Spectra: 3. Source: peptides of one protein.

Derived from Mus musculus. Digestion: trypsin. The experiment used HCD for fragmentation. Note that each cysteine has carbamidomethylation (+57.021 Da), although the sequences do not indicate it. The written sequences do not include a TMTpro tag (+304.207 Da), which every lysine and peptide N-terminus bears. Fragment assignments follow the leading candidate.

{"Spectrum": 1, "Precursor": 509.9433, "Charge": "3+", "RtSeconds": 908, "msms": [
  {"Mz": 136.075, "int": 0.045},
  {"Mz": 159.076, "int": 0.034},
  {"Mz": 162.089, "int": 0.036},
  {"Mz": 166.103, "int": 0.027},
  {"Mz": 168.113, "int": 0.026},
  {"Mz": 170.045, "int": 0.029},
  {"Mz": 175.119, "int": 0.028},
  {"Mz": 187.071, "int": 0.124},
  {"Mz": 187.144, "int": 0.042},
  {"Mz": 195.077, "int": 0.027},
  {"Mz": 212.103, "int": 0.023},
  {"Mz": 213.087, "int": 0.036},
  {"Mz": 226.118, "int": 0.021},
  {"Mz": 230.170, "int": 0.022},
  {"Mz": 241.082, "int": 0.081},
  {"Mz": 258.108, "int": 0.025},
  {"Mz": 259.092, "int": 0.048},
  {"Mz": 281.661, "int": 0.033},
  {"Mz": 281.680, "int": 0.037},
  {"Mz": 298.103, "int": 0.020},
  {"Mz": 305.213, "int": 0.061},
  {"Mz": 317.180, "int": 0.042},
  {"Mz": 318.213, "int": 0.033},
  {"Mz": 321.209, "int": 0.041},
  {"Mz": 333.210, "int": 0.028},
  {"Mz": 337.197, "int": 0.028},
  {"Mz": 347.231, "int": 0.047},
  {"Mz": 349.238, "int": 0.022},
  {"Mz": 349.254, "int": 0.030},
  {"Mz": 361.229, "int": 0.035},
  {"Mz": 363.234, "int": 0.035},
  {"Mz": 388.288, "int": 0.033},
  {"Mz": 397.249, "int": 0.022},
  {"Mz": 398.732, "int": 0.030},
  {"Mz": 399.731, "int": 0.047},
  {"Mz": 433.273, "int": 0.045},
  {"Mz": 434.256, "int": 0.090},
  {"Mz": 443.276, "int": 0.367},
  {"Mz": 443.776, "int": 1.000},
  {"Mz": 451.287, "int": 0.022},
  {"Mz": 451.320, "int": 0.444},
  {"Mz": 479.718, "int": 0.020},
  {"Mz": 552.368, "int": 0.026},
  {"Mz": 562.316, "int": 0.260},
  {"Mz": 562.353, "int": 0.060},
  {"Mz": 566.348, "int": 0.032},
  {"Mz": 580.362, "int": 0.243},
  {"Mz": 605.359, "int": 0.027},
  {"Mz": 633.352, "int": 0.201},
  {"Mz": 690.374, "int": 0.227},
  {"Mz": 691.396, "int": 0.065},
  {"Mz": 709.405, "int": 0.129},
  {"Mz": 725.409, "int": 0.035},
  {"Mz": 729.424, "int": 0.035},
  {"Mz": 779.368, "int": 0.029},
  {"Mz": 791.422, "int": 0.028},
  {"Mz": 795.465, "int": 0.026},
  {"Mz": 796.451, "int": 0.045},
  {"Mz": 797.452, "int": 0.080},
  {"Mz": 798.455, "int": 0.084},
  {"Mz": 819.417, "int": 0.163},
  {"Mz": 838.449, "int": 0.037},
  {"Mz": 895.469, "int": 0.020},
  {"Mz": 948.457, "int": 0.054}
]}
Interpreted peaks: y1 +K 451.320; y2 +E 580.362; y3 +E 709.405; y4 +E 838.449; y5 +G 895.469; b1 +E 434.256; b2 +Q 562.316; b3 +A 633.352; b4 +G 690.374; b5 +E 819.417; b6 +E 948.457; y2-H2O 562.353; y2-H2O²⁺ 281.680; y3-H2O 691.396; a3 605.359; a5 791.422; int AGE 258.108; whole tag 305.213
Top hit: EQAGEEEK, 0.99

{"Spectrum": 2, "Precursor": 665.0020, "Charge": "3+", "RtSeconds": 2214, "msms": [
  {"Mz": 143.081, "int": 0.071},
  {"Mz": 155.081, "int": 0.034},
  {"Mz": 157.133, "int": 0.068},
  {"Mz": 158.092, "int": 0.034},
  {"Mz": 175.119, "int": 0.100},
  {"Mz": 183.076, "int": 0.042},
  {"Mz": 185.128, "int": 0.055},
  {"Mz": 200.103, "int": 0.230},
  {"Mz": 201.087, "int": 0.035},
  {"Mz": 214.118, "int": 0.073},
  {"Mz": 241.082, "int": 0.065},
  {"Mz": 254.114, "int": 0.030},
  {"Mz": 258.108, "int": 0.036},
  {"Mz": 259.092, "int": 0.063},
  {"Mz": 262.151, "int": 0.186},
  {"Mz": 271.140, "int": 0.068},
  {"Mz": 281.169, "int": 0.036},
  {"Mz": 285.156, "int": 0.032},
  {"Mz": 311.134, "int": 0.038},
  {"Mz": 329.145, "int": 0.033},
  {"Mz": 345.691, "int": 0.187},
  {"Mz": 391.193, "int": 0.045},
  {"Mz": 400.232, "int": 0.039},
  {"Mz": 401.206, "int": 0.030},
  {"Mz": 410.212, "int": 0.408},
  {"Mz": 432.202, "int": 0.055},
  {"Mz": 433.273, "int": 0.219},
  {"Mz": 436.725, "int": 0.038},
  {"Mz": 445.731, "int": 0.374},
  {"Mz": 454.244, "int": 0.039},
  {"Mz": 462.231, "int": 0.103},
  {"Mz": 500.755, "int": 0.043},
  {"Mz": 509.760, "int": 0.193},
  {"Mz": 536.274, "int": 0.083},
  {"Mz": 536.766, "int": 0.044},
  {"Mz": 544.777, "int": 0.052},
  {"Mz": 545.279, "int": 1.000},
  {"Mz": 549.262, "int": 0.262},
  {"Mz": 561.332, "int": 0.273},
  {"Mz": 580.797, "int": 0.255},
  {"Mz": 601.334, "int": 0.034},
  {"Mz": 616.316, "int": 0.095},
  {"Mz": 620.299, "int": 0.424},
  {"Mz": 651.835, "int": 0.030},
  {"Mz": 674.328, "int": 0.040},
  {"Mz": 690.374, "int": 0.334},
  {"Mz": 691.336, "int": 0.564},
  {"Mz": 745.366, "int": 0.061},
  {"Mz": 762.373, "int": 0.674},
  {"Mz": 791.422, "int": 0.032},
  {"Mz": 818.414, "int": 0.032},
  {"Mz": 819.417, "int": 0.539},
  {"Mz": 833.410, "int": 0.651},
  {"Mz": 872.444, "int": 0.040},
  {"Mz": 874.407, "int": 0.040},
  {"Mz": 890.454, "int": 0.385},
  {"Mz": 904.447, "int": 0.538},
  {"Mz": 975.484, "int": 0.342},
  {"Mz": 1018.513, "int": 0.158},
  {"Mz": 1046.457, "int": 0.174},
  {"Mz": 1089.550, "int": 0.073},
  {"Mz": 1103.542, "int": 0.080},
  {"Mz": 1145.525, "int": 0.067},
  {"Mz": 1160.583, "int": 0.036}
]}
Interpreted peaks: y1 +R 175.119; y2 +S 262.151; y3 +E 391.193; y4 +A 462.231; y5 +S 549.262; y6 +A 620.299; y7 +A 691.336; y8 +A 762.373; y9 +A 833.410; y10 +A 904.447; y11 +A 975.484; y12 +Q 1103.542; b1 +Q 433.273; b2 +Q 561.332; b3 +E 690.374; b4 +E 819.417; b5 +A 890.454; b6 +Q 1018.513; b7 +A 1089.550; b8 +A 1160.583; y1-NH3 158.092; b5-H2O 872.444; a4 791.422; int AA 143.081; int EA-H2O 183.076; int AQ 200.103; int EA 201.087; int AAA 214.118; int EE-H2O 241.082; int QE 258.108; int EE 259.092; int AQA 271.140; int AAAA 285.156; int EAQ-H2O 311.134; int EAQ 329.145
Top hit: QQEEAQAAAAAASAESR, 0.99

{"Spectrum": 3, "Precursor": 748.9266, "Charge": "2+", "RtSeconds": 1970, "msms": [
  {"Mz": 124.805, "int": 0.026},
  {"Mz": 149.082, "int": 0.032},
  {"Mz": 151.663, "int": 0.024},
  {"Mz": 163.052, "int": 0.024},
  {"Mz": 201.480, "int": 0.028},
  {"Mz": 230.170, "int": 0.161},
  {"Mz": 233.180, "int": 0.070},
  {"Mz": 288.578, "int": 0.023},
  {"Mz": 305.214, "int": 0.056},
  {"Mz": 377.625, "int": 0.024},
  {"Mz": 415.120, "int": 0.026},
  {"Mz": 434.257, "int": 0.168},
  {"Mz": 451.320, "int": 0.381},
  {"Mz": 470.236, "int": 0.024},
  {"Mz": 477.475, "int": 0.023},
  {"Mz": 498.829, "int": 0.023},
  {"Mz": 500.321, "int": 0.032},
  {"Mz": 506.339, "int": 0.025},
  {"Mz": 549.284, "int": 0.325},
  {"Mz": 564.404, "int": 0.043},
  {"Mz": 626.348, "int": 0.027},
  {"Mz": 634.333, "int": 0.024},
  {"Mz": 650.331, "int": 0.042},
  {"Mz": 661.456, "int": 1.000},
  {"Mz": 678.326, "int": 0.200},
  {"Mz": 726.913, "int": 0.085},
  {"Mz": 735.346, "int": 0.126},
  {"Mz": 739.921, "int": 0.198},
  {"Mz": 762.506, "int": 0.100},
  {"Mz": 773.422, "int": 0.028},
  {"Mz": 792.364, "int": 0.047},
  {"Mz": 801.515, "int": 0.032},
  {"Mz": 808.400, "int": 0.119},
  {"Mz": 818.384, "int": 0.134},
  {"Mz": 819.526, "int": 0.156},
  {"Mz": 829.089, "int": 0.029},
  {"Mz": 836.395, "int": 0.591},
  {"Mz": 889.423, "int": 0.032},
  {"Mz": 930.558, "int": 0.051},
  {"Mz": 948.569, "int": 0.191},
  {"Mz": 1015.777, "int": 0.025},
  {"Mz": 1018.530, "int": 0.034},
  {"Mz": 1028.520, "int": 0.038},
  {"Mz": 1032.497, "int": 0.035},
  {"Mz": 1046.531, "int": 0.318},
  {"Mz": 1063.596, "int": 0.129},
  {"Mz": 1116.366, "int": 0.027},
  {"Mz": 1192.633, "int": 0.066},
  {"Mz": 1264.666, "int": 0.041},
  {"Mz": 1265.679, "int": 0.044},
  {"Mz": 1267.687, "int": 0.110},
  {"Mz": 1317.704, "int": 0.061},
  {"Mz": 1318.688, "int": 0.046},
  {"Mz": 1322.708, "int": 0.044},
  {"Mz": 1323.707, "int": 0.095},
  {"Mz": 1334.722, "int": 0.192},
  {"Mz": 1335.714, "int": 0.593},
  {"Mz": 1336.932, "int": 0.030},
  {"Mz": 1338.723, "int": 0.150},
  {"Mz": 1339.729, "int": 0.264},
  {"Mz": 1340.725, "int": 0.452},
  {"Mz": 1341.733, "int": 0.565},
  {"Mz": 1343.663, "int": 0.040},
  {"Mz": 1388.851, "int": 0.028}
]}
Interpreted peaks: y1 +K 451.320; y2 +I 564.404; y3 +P 661.456; y4 +T 762.506; y5 +G 819.526; y6 +E 948.569; y7 +D 1063.596; b1 +E 434.257; b2 +D 549.284; b3 +E 678.326; b4 +G 735.346; b5 +T 836.395; b7 +PI 1046.531; y5-H2O 801.515; y6-H2O 930.558; b5-H2O 818.384; b7-H2O 1028.520; a3 650.331; a5 808.400; a7 1018.530; prec-H2O²⁺ 739.921; whole tag 305.214
Top hit: EDEGTPIK, 0.99

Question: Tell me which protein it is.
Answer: Sodium channel protein type 2 subunit alpha (Scn2a, B1AWN6).